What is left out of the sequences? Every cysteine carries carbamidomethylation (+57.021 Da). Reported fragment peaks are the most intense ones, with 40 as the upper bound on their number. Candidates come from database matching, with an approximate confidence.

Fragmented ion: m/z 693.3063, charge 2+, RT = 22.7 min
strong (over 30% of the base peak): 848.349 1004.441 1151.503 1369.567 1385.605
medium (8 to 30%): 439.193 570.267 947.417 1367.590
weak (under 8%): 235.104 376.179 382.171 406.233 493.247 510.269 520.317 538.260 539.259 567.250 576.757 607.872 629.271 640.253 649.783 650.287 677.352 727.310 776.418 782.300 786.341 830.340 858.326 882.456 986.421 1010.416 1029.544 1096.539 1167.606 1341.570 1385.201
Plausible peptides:
1. SFFGVYDGHGGDK (0.99)
Modified residues: none | Calculated mass: 1384.6048 Da | Mass error: -4.9 ppm | Backbone bonds with an ion: 7 of 12 | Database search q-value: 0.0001 | Source protein: Protein phosphatase 2C homolog 2 (PDIGIT_LOCUS11395, A0A9W4XNR0) | Residues: 62-74 | Species: Periconia digitata | Measured neutral mass: 1384.598 Da | Termini: one end was not made by the enzyme
Fragment matches: b2 (235.104) | y4 (376.179) | b3 (382.171) | b4 (439.193) | a5 (510.269) | b5 (538.260) | y11-H2O++ (567.250) | y6 (570.267) | y12++ (649.783) | y8-H2O (830.340) | y8 (848.349) | y9 (947.417) | y10-H2O (986.421) | y10 (1004.441) | b9 (1010.416) | y11 (1151.503) | parent (1385.605)

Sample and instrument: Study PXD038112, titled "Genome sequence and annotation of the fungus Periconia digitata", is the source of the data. The specimen is from Periconia digitata. Experimental condition: strain: Y3 (CNCM I-4278); material: mycelium. The protease here was trypsin. Note that the instrument was timsTOF Pro.